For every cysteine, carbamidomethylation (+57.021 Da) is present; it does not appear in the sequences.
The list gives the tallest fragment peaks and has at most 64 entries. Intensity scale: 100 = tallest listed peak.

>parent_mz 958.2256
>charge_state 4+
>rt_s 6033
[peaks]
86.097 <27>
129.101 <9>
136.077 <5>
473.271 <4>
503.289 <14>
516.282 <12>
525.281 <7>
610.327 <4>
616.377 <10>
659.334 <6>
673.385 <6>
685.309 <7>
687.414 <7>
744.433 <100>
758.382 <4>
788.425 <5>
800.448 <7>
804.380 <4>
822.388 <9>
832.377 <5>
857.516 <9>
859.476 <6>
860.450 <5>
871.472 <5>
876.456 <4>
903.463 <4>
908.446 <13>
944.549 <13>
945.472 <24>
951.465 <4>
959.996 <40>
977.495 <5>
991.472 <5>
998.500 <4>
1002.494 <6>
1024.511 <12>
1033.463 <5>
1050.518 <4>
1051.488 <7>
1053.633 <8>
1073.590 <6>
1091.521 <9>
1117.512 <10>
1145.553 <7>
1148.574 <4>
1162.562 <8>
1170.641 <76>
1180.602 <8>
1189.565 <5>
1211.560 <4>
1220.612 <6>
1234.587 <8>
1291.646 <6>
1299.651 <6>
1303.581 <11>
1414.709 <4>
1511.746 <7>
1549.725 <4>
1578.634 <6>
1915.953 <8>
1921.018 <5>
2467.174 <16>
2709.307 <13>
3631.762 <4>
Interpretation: LSPVYLADYVELGSGTGIVHCSPAYGVDDFVICKK (toss-up, 60%)
Ions assigned:
86.097: Imm-L/I
129.101: y1-H2O
136.077: Imm-Y
673.385: b6
744.433: b7
1024.511: y8
1180.602: y10
1414.709: y12
1511.746: y13
2467.174: y23
2709.307: y25

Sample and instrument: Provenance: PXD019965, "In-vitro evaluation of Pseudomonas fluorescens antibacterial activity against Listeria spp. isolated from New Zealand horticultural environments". The sample was taken from Pseudomonas fluorescens. Pseudomonas fluorescens isolates from an apple packhouse that inhibit Listeria on solid media were profiled by whole-cell lysate proteomics to compare secretion system proteins, especially the type VI secretion system, among strains. Four strains were analysed. Sample details: material: cells; medium: BHI broth; time: 24 h growth; extract: whole-cell lysate, tryptic digest. Digestion: trypsin. Instrument: TripleTOF 6600.